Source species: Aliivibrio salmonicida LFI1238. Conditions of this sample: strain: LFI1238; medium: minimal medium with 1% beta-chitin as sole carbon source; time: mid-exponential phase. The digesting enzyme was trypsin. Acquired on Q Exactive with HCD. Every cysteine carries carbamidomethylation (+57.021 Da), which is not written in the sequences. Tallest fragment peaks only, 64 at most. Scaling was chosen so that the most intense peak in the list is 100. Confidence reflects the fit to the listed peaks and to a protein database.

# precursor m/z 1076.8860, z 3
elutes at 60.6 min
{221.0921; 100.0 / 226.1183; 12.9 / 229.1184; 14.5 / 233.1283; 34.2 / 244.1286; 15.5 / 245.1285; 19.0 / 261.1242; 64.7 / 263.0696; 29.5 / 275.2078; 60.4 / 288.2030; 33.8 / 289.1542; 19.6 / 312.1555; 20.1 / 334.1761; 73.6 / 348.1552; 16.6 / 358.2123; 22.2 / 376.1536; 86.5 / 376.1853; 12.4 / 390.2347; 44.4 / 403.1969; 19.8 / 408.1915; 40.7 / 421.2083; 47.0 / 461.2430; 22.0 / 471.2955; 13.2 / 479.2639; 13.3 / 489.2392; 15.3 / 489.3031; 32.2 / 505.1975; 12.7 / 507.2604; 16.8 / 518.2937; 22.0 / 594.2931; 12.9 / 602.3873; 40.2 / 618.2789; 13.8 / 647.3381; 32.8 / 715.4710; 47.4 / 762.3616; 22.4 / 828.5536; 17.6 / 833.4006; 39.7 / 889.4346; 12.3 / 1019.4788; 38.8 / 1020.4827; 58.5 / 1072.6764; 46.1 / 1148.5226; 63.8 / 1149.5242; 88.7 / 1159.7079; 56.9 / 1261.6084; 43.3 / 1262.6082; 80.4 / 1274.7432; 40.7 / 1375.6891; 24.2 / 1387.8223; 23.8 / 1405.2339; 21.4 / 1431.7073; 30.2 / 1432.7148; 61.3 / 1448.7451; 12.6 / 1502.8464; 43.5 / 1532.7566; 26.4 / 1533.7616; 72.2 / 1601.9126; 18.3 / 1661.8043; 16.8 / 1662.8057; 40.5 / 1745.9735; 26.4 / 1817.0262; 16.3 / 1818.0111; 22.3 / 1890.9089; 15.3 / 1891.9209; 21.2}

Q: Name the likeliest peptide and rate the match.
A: GYLSPYFVNNQEAGSVDLDSPFILLVDKK
Estimated probability: 99%

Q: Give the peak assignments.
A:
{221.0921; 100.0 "b2" / 226.1183; 12.9 "GSV-H2O internal" / 229.1184; 14.5 "unknown" / 233.1283; 34.2 "unknown" / 244.1286; 15.5 "GSV internal" / 245.1285; 19.0 "unknown" / 261.1242; 64.7 "unknown" / 263.0696; 29.5 "unknown" / 275.2078; 60.4 "y2" / 288.2030; 33.8 "unknown" / 289.1542; 19.6 "unknown" / 312.1555; 20.1 "unknown" / 334.1761; 73.6 "b3" / 348.1552; 16.6 "SPY internal" / 358.2123; 22.2 "PFI internal" / 376.1536; 86.5 "unknown" / 376.1853; 12.4 "unknown" / 390.2347; 44.4 "y3" / 403.1969; 19.8 "b4-H2O" / 408.1915; 40.7 "PYF internal" / 421.2083; 47.0 "b4" / 461.2430; 22.0 "YLSP internal" / 471.2955; 13.2 "y4-H2O" / 479.2639; 13.3 "unknown" / 489.2392; 15.3 "unknown" / 489.3031; 32.2 "y4" / 505.1975; 12.7 "unknown" / 507.2604; 16.8 "PYFV internal" / 518.2937; 22.0 "unknown" / 594.2931; 12.9 "unknown" / 602.3873; 40.2 "y5" / 618.2789; 13.8 "unknown" / 647.3381; 32.8 "unknown" / 715.4710; 47.4 "y6" / 762.3616; 22.4 "unknown" / 828.5536; 17.6 "y7" / 833.4006; 39.7 "unknown" / 889.4346; 12.3 "unknown" / 1019.4788; 38.8 "unknown" / 1020.4827; 58.5 "unknown" / 1072.6764; 46.1 "y9" / 1148.5226; 63.8 "unknown" / 1149.5242; 88.7 "unknown" / 1159.7079; 56.9 "y10" / 1261.6084; 43.3 "unknown" / 1262.6082; 80.4 "unknown" / 1274.7432; 40.7 "y11" / 1375.6891; 24.2 "unknown" / 1387.8223; 23.8 "y12" / 1405.2339; 21.4 "unknown" / 1431.7073; 30.2 "unknown" / 1432.7148; 61.3 "unknown" / 1448.7451; 12.6 "unknown" / 1502.8464; 43.5 "y13" / 1532.7566; 26.4 "b28-H2O++" / 1533.7616; 72.2 "unknown" / 1601.9126; 18.3 "y14" / 1661.8043; 16.8 "unknown" / 1662.8057; 40.5 "unknown" / 1745.9735; 26.4 "y16" / 1817.0262; 16.3 "unknown" / 1818.0111; 22.3 "unknown" / 1890.9089; 15.3 "unknown" / 1891.9209; 21.2 "unknown"}
Probable second peptide in the scan: LM[+15.9949]DLETGLIEWADETEIR/2 at m/z 1075.52, with 261.1242 = b2; 288.2030 = y2; 376.1536 = b3; 489.2392 = b4; 518.2937 = y4; 618.2789 = b5; 647.3381 = y5; 762.3616 = y6; 833.4006 = y7; 889.4346 = b8; 1019.4788 = y8; 1148.5226 = y9; 1261.6084 = y10; 1431.7073 = y12; 1661.8043 = y14